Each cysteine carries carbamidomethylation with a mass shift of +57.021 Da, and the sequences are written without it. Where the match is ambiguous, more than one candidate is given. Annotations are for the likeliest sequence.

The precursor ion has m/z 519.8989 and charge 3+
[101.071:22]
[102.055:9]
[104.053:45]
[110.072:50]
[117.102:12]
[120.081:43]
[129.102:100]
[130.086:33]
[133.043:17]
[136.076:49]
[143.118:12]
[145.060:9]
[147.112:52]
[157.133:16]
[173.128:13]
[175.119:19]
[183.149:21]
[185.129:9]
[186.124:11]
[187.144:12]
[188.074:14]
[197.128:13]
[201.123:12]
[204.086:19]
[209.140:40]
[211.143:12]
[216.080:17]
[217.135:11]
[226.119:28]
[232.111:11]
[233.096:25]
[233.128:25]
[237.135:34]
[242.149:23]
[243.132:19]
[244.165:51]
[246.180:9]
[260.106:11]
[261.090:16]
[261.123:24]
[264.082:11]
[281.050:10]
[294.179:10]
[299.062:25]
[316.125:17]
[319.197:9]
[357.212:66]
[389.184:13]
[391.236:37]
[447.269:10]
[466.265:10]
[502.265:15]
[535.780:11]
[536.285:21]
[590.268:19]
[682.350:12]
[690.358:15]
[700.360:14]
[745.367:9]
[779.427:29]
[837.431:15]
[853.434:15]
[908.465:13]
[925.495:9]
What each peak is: y1 147.11, y3 319.20, y4 466.27, y6 690.36, y7 837.43, b2 260.11, y1-18 129.10, y1-17 130.09, a2 232.11, imm(M) 104.05, imm(H) 110.07, imm(F) 120.08, imm(C(cam)) 133.04
Sequence: VCMDNTFSHFATK 99%
Modifications: only the fixed ones; Formula: C67H100N18O21S2; Calculated mass: 1556.6752 Da; Precursor mass error: -0.2 ppm; Bond coverage: 6 of 12; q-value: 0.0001; From protein: GOLD domain-containing protein (DPMN_006181, A0A9D4MR02); Location: 94-106; Precursor neutral mass: 1556.675 Da; Order not shown by the fragments: V1-C2, M3-T6, S8-H9, A11-T12

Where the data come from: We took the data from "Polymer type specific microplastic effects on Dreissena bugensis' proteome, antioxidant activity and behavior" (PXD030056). The sample was sourced from Dreissena rostriformis bugensis. The sample: material: digestive gland. Cleaved with trypsin. Acquisition instrument: Q Exactive HF-X.